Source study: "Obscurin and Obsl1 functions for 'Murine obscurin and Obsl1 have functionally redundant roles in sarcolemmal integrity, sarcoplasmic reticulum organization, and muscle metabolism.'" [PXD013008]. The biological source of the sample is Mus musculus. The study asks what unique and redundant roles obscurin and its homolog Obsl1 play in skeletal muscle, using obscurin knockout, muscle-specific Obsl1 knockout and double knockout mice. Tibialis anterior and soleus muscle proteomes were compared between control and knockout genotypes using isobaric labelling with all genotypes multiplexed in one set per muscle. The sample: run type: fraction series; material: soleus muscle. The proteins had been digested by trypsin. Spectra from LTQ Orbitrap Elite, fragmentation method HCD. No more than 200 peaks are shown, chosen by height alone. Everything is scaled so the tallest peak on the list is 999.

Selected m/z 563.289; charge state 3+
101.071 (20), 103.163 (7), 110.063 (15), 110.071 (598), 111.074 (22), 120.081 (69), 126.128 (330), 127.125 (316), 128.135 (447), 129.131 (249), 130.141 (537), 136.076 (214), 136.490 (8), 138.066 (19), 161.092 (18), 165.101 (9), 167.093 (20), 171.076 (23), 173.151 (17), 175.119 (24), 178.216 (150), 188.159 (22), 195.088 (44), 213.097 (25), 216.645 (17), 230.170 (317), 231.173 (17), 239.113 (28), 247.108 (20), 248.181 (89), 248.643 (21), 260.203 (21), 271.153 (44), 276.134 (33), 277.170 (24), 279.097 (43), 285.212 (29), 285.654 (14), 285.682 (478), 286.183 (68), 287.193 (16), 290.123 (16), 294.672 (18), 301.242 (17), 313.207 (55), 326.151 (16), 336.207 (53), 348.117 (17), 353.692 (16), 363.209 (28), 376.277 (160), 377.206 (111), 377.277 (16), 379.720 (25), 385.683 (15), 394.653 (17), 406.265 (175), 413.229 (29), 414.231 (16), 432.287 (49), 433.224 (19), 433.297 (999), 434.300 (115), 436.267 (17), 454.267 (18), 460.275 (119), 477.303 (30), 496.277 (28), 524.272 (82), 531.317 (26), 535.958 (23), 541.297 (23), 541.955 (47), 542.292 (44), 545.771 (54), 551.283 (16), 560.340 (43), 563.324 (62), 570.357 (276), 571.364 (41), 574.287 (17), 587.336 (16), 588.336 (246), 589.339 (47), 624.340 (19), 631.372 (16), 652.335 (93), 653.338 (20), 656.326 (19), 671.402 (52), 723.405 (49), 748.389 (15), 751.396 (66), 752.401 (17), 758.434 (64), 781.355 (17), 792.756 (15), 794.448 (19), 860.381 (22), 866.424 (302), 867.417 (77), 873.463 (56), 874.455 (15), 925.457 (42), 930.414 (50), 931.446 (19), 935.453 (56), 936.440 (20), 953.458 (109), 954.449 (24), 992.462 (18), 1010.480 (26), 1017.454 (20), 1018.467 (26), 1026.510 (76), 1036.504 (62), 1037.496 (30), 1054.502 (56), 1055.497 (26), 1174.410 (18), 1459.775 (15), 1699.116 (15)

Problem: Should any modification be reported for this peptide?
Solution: Affirmative: a TMT 6/10/11-plex tag on the N-terminus, oxidation on M1 and a TMT 6/10/11-plex tag on K10.

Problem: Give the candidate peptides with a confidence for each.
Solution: [TMT6plex]-M[Oxidation]FQYDSTHGK[TMT6plex], firm, 99%

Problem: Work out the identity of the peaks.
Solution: 101.071 (immonium Q); 110.071 (immonium H); 111.074 (immonium H M+1); 120.081 (immonium F); 126.128 (tag reporter); 127.125 (tag reporter); 128.135 (tag reporter); 129.131 (tag reporter); 130.141 (tag reporter); 136.076 (immonium Y); 167.093 (internal-HG-CO); 195.088 (internal-HG); 230.170 (intact tag); 231.173 (intact tag M+1); 239.113 (internal-TH); 276.134 (internal-FQ); 277.170 (y3-NH3 2+); 279.097 (internal-YD); 285.682 (y3 2+); 286.183 (y3 2+ M+1); 336.207 (y4 2+); 376.277 (y1); 377.206 (b1); 377.277 (y1 M+1); 379.720 (y5 2+); 433.297 (y2); 434.300 (y2 M+1); 460.275 (b2-CH4SO); 496.277 (a2); 524.272 (b2); 541.955 (precursor-CH4SO 3+); 542.292 (precursor-CH4SO 3+ M+1); 570.357 (y3); 571.364 (y3 M+1); 574.287 (y8-NH3 2+); 588.336 (b3-CH4SO); 589.339 (b3-CH4SO M+1); 624.340 (a3); 652.335 (b3); 653.338 (b3 M+1); 656.326 (y9 2+); 671.402 (y4); 751.396 (b4-CH4SO); 752.401 (b4-CH4SO M+1); 758.434 (y5); 866.424 (b5-CH4SO); 873.463 (y6); 930.414 (b5); 953.458 (b6-CH4SO); 1017.454 (b6); 1054.502 (b7-CH4SO); 1055.497 (b7-CH4SO M+1)

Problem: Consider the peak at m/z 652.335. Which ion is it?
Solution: Assignment for m/z 652.335: b3, i.e. the first 3 residues (MFQ), charge 1+.

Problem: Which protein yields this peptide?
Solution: Glyceraldehyde-3-phosphate dehydrogenase (Gapdh, P16858), residues 44 to 53 (shared; other genes: 3).

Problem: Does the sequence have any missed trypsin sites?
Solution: It has none.

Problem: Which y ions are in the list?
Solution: y1, y2, y3, y4, y5, y6 and y9.